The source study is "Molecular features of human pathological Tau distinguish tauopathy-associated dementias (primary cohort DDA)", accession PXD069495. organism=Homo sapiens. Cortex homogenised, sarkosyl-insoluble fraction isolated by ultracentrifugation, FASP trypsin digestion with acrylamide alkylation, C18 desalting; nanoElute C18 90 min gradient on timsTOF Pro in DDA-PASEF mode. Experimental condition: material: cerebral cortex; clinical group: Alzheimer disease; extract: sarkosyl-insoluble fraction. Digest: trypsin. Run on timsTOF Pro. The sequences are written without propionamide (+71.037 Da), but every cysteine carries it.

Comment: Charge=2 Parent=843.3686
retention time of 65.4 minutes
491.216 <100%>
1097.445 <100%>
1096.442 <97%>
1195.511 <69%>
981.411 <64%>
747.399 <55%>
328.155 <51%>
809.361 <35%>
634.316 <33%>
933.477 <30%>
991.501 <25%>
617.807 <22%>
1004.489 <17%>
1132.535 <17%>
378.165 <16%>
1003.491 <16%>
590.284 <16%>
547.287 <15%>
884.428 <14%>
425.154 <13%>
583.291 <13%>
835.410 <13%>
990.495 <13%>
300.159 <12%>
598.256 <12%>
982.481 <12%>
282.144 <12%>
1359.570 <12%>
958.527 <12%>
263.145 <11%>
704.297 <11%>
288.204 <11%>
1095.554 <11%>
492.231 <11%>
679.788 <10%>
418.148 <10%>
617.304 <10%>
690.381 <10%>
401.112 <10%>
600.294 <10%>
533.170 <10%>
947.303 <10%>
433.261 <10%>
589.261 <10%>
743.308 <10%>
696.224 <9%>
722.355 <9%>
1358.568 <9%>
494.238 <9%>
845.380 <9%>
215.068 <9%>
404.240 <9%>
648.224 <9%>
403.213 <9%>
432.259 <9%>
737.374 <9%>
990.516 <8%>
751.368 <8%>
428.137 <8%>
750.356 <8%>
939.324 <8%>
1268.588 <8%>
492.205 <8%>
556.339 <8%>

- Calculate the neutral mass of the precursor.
  Taking the proton mass 1.00728 off the m/z and then multiplying by 2 gives 1684.723 Da.

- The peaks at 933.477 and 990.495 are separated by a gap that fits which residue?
  The match is glycine (G): gap 57.018, residue mass 57.021.

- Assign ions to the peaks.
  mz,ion
432.26,y4
547.29,y5
634.32,y6
747.40,y7
933.48,y8
990.50,y9
1268.59,y11
533.17,b4
696.22,b5
939.32,b7
401.11,b3-NH3

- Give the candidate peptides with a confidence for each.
  DQCDYGWLSDASVR 99%

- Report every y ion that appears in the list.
  y4, y5, y6, y7, y8, y9 and y11.

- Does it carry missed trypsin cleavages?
  The peptide contains none.

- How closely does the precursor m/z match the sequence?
  Against the calculated m/z of 843.3648, the error is +4.5 ppm.

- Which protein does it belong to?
  Versican core protein (VCAN, P13611), residues 292 to 305.